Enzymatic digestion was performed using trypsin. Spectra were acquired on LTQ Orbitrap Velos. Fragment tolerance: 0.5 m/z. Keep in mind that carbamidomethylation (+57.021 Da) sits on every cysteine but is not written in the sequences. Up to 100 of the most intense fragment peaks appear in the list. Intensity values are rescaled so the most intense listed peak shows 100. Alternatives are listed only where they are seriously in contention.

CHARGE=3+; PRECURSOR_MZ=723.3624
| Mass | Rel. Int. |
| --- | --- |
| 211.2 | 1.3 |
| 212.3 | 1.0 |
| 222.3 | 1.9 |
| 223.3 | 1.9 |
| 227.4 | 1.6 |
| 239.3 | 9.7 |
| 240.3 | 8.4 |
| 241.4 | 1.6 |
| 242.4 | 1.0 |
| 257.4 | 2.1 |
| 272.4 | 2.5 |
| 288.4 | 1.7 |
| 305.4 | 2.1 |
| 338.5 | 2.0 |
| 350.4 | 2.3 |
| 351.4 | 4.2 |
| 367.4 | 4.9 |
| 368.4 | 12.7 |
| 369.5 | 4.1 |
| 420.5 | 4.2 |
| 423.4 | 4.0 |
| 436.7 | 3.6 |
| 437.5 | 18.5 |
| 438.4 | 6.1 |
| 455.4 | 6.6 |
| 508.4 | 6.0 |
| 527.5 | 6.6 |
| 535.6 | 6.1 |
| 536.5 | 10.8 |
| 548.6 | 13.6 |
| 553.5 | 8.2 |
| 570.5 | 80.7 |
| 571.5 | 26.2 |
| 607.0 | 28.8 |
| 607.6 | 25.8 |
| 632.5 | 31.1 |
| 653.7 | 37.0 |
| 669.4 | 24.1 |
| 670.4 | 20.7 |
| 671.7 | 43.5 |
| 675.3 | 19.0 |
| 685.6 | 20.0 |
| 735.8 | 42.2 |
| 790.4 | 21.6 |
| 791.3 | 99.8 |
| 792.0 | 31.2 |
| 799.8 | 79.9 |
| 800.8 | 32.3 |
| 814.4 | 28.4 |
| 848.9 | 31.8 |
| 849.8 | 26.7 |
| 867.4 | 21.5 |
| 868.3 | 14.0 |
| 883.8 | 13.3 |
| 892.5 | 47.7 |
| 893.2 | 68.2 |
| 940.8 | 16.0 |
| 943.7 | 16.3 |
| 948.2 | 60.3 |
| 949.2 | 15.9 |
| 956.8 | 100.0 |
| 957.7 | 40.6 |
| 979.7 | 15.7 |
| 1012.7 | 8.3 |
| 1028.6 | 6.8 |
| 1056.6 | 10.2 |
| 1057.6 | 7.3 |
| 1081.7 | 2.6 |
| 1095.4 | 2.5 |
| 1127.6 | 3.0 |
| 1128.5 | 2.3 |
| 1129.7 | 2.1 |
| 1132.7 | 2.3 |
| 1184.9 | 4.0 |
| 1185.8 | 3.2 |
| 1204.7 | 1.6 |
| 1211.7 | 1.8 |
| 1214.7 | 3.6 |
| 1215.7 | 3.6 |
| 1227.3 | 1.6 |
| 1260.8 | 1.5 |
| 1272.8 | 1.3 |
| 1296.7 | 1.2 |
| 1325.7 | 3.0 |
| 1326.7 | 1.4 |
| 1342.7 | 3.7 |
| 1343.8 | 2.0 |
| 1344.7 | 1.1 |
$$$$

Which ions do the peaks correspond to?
{"y(3)": 423.4, "y(4)": 570.5, "y(5)": 685.6, "y(6)": 814.4, "y(7)": 943.7, "y(8)": 1056.6, "y(9)++": 607.0, "y(10)++": 671.7, "y(11)++": 735.8, "y(12)++": 799.8, "y(13)++": 848.9, "y(14)++": 892.5, "b(2)": 257.4, "y(2)-NH3": 305.4, "y(14)-H2O++": 883.8, "b(2)-H2O": 239.3, "b(3)-H2O": 367.4, "b(3)-NH3": 368.4, "b(4)-NH3": 455.4, "b(5)-H2O or y(4)-NH3": 553.5, "y(15)++ or b(8)": 956.8, "b(3)-NH3 isotope": 369.5, "y(8) isotope": 1057.6}

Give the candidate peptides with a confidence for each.
QQQSVQKERLEEDFTFR
Probability: 99%

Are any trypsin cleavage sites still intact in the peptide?
2 missed, following K7 and R9.

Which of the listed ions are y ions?
y3, y4, y5, y6, y7, y8, y9, y10, y11, y12, y13 and y14.

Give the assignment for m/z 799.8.
m/z 799.8 is identified as y(12)++, representing the last 12 residues (QKERLEEDFTFR), charge 2+.